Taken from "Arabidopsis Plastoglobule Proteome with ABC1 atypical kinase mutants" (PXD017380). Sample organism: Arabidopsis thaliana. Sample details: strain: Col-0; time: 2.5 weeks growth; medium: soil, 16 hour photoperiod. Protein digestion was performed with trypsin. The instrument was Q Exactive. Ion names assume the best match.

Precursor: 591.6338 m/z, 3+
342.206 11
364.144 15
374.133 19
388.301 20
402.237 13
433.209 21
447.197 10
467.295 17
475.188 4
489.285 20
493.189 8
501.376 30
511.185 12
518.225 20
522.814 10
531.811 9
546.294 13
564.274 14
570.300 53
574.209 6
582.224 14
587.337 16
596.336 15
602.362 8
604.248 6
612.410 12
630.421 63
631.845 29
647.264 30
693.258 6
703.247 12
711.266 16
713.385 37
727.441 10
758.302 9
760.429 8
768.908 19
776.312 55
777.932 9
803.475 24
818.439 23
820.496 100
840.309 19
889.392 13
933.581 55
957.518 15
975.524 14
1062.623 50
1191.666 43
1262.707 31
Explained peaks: 820.496: y6, 630.421: y5, 776.312: b7-CH4SO, 933.581: y7, 570.300: precursor-CH4SO+++, 1062.623: y8, 1191.666: y9, 713.385: y11++, 1262.707: y10, 501.376: y4, 647.264: b6-CH4SO, 631.845: y10++, 803.475: y6-NH3, 433.209: internal ELW[+3.9949], 518.225: b5-CH4SO, 840.309: b7, 768.908: y12-H2O++, 467.295: y7++, 587.337: y9-H2O++, 711.266: b6, 596.336: y9++, 582.224: b5, 546.294: internal LW[+3.9949]EL, 889.392: b8-CH4SO, 402.237: y6-NH3++, 511.185: b4, 612.410: y5-H2O, 522.814: y8-H2O++, 531.811: y8++, 693.258: b6-H2O
Leading candidate: M[+15.9949]AEYAEELW[+3.9949]ELLKK
How sure: good, 90%
Mass error: +5.3 ppm; Bonds covered: 8 of 13; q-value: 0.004; Order taken from the database: M1-E3, L11-K14